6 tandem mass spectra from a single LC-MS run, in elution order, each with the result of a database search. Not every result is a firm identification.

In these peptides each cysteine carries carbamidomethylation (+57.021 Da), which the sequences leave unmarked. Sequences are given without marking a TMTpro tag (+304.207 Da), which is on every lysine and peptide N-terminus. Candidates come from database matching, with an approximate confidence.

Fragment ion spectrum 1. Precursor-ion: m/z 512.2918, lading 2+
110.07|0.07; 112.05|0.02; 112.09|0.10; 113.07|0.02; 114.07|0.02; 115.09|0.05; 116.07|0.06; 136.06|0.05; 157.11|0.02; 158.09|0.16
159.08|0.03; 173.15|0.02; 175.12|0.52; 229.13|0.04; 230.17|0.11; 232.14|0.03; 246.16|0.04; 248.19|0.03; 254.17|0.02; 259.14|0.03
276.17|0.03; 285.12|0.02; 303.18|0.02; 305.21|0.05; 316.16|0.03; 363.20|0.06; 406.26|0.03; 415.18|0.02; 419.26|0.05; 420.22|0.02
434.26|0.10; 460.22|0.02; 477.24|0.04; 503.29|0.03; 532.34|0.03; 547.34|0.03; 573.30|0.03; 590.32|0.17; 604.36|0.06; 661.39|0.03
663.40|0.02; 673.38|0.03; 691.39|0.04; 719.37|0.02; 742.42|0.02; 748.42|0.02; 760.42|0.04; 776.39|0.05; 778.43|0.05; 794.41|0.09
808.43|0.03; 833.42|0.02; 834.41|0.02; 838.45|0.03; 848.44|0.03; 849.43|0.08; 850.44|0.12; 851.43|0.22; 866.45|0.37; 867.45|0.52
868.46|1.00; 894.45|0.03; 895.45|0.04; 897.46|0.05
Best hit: ELGSSAR (firm)
Molecular formula: C36[13C]7H75N11[15N]2O15; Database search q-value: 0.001
Fragment matches:
Imm-R-NH3	112.09
y(1)-H2O	157.11
y(1)-NH3	158.09
y(1)	175.12
y(2)-NH3	229.13
y(2)	246.16
intact tag	305.21
y(3)-NH3	316.16
a(1)	406.26
y(4)	420.22
b(1)	434.26
y(5)-NH3	460.22
y(5)	477.24
p-H2O^2	503.29
b(2)	547.34
y(6)-NH3	573.30
y(6)	590.32
b(3)	604.36
a(4)	663.40
b(4)-H2O	673.38
b(4)	691.39
b(5)-H2O	760.42
b(5)	778.43

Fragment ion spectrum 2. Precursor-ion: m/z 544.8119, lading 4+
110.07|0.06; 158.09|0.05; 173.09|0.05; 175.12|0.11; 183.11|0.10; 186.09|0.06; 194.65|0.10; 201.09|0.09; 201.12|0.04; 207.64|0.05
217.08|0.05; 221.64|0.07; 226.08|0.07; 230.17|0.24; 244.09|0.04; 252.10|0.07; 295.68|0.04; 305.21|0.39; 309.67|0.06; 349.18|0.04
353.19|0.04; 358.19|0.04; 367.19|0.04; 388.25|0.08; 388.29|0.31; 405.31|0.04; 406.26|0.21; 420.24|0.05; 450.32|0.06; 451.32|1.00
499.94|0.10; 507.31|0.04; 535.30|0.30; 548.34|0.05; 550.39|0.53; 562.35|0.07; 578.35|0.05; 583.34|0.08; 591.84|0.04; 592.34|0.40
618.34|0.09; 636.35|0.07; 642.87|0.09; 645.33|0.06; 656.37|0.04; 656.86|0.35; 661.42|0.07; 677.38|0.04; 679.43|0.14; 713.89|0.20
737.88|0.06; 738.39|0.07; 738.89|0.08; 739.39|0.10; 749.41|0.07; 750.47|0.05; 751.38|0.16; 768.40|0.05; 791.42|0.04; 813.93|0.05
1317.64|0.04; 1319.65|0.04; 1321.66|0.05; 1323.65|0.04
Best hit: TETDKENAEVK (firm)
Molecular formula: C75[13C]21H161N17[15N]6O32; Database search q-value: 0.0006
Fragment matches:
internal NA-CO	158.09
internal AE-CO	173.09
internal NA	186.09
internal AE	201.09
internal TD	217.08
internal EN-H2O	226.08
internal EN	244.09
intact tag	305.21
b(1)	406.26
y(1)	451.32
a(2)	507.31
b(2)	535.30
internal DK	548.34
y(2)	550.39
internal KE	562.35
b(5)-H2O^2	583.34
b(5)^2	592.34
b(3)-H2O	618.34
b(3)	636.35
b(6)^2	656.86
y(3)-H2O	661.42
internal DKE	677.38
y(3)	679.43
b(7)^2	713.89
b(8)^2	749.41
y(4)	750.47
b(4)	751.38
internal DKEN	791.42
b(9)^2	813.93

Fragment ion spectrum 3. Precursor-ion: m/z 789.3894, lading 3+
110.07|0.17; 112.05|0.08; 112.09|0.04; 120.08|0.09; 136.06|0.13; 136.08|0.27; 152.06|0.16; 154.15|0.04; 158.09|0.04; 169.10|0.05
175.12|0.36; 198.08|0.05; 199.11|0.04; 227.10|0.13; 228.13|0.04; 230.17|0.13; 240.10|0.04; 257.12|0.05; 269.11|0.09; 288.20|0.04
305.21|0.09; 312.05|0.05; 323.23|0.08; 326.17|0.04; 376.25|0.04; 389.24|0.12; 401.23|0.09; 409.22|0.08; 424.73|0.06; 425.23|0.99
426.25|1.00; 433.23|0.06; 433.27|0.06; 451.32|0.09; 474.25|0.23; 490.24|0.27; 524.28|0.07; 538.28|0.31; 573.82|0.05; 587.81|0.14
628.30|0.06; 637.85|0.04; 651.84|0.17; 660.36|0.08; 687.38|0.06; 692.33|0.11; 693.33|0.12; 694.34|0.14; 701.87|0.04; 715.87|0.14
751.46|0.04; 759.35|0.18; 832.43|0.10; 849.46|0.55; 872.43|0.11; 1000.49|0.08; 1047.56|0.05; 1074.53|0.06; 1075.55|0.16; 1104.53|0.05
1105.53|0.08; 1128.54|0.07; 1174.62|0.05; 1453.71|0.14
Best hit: RAMADPEVQQIM[+15.9949]SDPAMR (fair); RAMADPEVQQIMSDPAM[+15.9949]R (speculative)
The fragments leave the site open.
Fragment matches for the leading candidate:
Imm-R-NH3	112.09
y(1)-NH3	158.09
y(1)	175.12
intact tag	305.21
internal PEV	326.17
b(5)^2	425.23
y(4)	474.25
b(7)^2	538.28
b(8)^2	587.81
b(9)^2	651.84
b(10)^2	715.87
y(7)-CH4SO	759.35
b(5)-NH3	832.43
b(5)	849.46
y(8)-CH4SO	872.43
y(9)-CH4SO	1000.49
a(7)	1047.56
b(7)	1075.55
y(10)-CH4SO	1128.54
b(8)	1174.62
y(13)-CH4SO	1453.71

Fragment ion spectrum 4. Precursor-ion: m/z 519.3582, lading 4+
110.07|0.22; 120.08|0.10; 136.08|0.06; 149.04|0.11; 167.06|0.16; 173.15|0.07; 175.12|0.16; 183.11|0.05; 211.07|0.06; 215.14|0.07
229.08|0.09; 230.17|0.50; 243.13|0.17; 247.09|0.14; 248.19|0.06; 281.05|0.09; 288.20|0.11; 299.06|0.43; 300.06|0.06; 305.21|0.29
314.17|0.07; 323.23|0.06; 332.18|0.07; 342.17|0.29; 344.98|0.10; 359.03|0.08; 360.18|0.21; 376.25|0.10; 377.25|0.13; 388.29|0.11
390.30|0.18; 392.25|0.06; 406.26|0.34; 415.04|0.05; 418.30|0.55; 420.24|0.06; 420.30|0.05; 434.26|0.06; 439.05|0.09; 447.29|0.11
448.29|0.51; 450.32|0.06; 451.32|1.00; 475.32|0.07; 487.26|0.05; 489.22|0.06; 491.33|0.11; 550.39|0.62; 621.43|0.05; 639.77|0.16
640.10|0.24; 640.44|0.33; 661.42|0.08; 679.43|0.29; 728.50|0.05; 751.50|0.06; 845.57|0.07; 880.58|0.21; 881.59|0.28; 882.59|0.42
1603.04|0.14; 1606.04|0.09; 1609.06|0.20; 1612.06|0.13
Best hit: IKEIVKK (tentative); LKEIVKK (speculative)
Mass alone cannot separate the I and L versions.
Fragment matches for the leading candidate:
intact tag	305.21
a(1)	390.30
y(6)^4	415.04
b(1)	418.30
y(1)	451.32

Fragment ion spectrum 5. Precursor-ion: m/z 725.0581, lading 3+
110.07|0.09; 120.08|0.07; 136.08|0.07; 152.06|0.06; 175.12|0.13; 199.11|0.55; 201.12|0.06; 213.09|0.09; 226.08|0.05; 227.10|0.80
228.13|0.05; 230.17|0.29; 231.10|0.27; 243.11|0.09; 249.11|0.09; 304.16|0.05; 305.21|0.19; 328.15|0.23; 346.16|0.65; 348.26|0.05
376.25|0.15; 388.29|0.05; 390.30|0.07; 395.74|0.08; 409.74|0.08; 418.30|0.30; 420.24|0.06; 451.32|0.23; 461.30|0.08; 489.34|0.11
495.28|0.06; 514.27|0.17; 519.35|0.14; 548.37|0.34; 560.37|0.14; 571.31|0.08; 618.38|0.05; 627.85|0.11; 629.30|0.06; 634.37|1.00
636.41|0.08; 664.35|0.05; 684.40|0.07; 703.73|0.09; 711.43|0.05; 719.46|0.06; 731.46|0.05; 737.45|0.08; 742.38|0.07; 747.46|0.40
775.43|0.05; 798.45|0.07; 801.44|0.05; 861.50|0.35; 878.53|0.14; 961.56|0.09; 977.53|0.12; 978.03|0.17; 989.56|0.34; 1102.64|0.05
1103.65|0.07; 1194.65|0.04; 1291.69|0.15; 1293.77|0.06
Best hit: DRLEPPELILDANM[+15.9949]AR (good)
Molecular formula: C87[13C]7H158N24[15N]2O30S; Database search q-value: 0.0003
Fragment matches:
y(1)	175.12
intact tag	305.21
b(4)^2	409.74
b(1)	420.24
y(5)-CH4SO	514.27
b(7)^2	571.31
b(8)^2	627.85
y(6)-CH4SO	629.30
b(9)^2	684.40
p-CH4SO^3	703.73
y(7)-CH4SO	742.38
b(11)^2	798.45
b(4)-NH3	801.44
y(11)-CH4SO	1194.65
y(12)-CH4SO	1291.69
Another precursor seems to contribute: LTDINQLPET (2+, m/z 724.40): y(2) 249.11, y(3) 346.16, b(2) 519.35, b(3) 634.37, b(4) 747.46, b(5) 861.50, b(6) 989.56, b(7) 1102.64

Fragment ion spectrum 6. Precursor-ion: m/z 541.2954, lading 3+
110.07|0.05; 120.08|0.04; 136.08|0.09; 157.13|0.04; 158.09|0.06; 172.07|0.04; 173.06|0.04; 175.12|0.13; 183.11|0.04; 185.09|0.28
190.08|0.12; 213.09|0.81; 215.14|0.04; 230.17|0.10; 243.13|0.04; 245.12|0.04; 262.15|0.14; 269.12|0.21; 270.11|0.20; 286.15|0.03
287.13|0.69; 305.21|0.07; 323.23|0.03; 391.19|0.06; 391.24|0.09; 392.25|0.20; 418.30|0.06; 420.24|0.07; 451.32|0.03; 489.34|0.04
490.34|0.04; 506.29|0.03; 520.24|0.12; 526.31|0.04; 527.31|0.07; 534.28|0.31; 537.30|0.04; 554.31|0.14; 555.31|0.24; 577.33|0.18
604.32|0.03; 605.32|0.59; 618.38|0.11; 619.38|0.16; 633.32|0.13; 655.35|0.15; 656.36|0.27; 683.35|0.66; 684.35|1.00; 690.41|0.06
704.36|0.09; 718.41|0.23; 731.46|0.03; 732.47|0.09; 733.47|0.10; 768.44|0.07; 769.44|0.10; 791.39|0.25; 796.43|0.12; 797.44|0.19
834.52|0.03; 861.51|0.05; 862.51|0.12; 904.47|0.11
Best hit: DNALLSAIEESR (firm)
Molecular formula: C62[13C]7H117N17[15N]2O25; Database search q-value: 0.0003
Fragment matches:
y(1)-NH3	158.09
y(1)	175.12
y(2)-NH3	245.12
y(2)	262.15
intact tag	305.21
y(3)	391.19
a(1)	392.25
b(1)	420.24
a(2)	506.29
y(4)	520.24
b(2)	534.28
a(3)	577.33
b(3)	605.32
y(5)	633.32
a(4)	690.41
y(6)	704.36
b(4)	718.41
y(7)	791.39
y(8)	904.47

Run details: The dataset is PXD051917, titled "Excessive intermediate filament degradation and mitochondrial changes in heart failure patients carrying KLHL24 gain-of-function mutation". The biological material was derived from Homo sapiens. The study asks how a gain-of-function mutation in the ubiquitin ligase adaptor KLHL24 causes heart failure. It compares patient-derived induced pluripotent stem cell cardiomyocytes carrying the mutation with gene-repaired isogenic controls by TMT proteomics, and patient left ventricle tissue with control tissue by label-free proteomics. Enzymatic digestion was performed using trypsin. Note that the data were acquired on Orbitrap Exploris 480 with HCD fragmentation.